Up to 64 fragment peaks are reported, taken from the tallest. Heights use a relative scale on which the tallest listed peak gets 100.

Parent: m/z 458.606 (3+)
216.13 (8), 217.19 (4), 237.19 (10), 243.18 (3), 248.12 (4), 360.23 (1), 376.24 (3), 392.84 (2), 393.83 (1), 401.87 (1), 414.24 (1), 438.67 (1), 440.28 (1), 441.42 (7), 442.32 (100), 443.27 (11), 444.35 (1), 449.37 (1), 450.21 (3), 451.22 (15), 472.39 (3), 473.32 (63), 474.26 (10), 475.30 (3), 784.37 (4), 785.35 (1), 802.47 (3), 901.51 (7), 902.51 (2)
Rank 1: [TMT6plex]-SRQNWPK[TMT6plex]
Reliability: tentative, 45%
Runners-up: [TMT6plex]-GDVDVSVPK[TMT6plex], doubtful, 30%
The evidence is split between these peptides.
Neutral mass: 1372.796 Da
Peaks accounted for for the leading candidate:
216.13 8 none
217.19 4 none
237.19 10 b2++ or y2++
243.18 3 none
248.12 4 none
360.23 1 none
376.24 3 y1
392.84 2 none
393.83 1 none
401.87 1 none
414.24 1 none
438.67 1 none
440.28 1 none
441.42 7 none
442.32 100 b5-H2O++
443.27 11 none
444.35 1 none
449.37 1 none
450.21 3 none
451.22 15 y5++ or b5++
472.39 3 none
473.32 63 y2 or b2
474.26 10 none
475.30 3 none
784.37 4 none
785.35 1 none
802.47 3 none
901.51 7 none
902.51 2 none

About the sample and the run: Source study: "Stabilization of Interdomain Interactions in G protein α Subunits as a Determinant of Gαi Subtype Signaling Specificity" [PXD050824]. The origin of the sample is Homo sapiens. Cleaved with trypsin. Instrument used: Orbitrap Fusion. Fragmentation used: CID. MS2 resolution: low (0.5 m/z tolerance).